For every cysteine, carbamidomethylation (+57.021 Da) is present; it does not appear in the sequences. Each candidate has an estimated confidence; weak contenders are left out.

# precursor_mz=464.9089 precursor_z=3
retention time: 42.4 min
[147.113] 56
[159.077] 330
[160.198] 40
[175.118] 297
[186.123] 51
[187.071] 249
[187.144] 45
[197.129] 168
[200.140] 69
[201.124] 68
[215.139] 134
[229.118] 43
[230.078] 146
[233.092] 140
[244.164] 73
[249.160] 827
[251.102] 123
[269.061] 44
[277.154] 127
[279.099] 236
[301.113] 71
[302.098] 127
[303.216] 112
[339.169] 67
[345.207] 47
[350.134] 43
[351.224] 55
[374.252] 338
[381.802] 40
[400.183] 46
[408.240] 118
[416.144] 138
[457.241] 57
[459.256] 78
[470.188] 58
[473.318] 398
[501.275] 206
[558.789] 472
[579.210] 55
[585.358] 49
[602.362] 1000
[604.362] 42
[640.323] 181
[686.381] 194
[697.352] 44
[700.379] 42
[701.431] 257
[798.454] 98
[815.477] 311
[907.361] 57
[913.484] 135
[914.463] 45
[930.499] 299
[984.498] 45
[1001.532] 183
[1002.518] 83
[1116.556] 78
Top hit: LYDADNVEVAKR
Confidence: 99%
Mods: none; Elemental formula: C60H97N17O21; Precursor mass error: +0.3 ppm; Share of listed intensity explained: 82%; Cleavages seen: 11 of 11; Species: Ramazzottius varieornatus; Measured neutral mass: 1391.705 Da
Marked peaks: {"159.077": "int. DA-28", "175.118": "y1", "187.071": "int. DA", "200.140": "int. AK", "201.124": "int. VE-28", "229.118": "int. VE", "230.078": "int. DN", "249.160": "a2", "251.102": "int. YD-28", "277.154": "b2", "279.099": "int. YD", "301.113": "int. ADN", "302.098": "int. DAD", "303.216": "y2", "350.134": "int. YDA", "351.224": "y6^2+", "374.252": "y3", "400.183": "int. ADNV", "408.240": "y7^2+", "416.144": "int. DADN", "457.241": "y8-17^2+", "473.318": "y4", "501.275": "y9^2+", "558.789": "y10^2+", "602.362": "y5", "640.323": "y11^2+", "701.431": "y6", "798.454": "y7-17", "815.477": "y7", "913.484": "y8-17", "930.499": "y8", "984.498": "y9-17", "1001.532": "y9", "1116.556": "y10"}

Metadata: Species listed for the study: Ramazzottius varieornatus and Hypsibius exemplaris. Recorded for this sample: material: storage cells; treatment: starved 48 h. The digestion used trypsin. Mass spectrometer: Orbitrap Exploris 480. Fragmentation method: HCD.